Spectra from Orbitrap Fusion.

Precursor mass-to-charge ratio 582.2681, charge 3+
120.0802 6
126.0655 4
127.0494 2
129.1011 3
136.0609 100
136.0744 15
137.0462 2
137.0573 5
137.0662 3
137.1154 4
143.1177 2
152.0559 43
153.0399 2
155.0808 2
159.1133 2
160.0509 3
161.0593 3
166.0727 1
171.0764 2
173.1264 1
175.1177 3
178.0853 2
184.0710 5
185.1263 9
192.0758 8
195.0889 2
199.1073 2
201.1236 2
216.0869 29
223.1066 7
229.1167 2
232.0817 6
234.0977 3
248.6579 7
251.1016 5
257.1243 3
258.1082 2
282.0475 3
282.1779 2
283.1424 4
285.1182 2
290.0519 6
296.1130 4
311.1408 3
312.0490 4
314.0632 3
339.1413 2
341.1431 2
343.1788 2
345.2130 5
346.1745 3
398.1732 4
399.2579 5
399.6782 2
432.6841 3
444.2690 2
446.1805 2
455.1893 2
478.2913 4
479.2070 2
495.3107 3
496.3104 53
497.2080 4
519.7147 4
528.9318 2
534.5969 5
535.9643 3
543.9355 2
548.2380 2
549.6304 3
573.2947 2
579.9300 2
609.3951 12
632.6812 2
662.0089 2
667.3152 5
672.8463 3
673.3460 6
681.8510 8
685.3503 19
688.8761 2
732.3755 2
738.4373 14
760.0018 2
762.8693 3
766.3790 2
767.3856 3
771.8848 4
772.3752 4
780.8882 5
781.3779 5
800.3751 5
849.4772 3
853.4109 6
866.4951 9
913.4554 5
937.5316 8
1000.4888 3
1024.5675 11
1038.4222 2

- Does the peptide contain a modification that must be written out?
  Yes, this peptide carries phosphorylation on S2 and a heavy SILAC label on R16.

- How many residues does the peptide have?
  16 residues.

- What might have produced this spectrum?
  NS[Phospho]TGSGHSAQELPTIR[Label:13C(6)15N(4)] 0.95

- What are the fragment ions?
  184.0710 b2-H3PO4; 185.1263 y1; 248.6579 y4^2; 282.0475 b2; 285.1182 b3-H3PO4; 339.1413 int(GSGH); 399.2579 y3; 455.1893 b10-H3PO4^2; 496.3104 y4; 519.7147 b11-H3PO4^2; 609.3951 y5; 672.8463 y13-H2O^2; 681.8510 y13^2; 732.3755 y14^2; 738.4373 y6; 866.4951 y7; 937.5316 y8; 1024.5675 y9; 1038.4222 b11-H3PO4

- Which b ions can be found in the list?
  b2.

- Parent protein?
  Unconventional prefoldin RPB5 interactor 1 (URI1, O94763), residues 371 to 386.

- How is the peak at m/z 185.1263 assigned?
  The ion y1 gives the peak at m/z 185.1263; it corresponds to the last residue (R), charge 1+.